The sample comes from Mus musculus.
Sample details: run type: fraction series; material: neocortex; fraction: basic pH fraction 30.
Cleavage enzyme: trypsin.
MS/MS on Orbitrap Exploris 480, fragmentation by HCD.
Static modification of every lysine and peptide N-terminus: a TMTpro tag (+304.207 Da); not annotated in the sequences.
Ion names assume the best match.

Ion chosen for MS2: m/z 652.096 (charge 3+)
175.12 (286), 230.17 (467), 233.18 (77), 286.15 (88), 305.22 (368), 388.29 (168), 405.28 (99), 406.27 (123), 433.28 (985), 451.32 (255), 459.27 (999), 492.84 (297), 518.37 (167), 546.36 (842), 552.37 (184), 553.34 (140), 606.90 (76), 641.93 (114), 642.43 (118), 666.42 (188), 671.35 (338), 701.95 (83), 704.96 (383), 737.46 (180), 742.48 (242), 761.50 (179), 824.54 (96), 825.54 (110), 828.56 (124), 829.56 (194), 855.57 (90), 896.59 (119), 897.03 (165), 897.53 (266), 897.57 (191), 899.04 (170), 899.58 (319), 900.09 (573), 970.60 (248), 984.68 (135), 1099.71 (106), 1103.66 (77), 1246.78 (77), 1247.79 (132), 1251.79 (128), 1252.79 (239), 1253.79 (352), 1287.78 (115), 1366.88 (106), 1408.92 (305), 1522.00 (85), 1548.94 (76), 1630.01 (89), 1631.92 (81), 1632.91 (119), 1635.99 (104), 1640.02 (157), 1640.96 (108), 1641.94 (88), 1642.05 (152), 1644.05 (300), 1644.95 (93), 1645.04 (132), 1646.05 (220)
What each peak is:
305.22: whole tag
405.28: a(1)
433.28: b(1)
451.32: y(1)
492.84: y(3)²⁺
518.37: a(2)
546.36: b(2)
552.37: y(2)
606.90: y(5)²⁺
701.95: b(7)²⁺
704.96: y(7)²⁺
742.48: b(4)
761.50: y(8)²⁺
855.57: b(5)
970.60: b(6)
984.68: y(3)
1099.71: y(4)
1408.92: y(7)
1522.00: y(8)
Call: QLPVLDKTK (confident, 99%)
Molecular formula: C71[13C]21H159N15[15N]6O23; Theoretical neutral mass: 1953.2444 Da; Intensity explained: 37%; Cleavages seen: 7 of 8; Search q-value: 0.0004; Precursor neutral mass: 1953.266 Da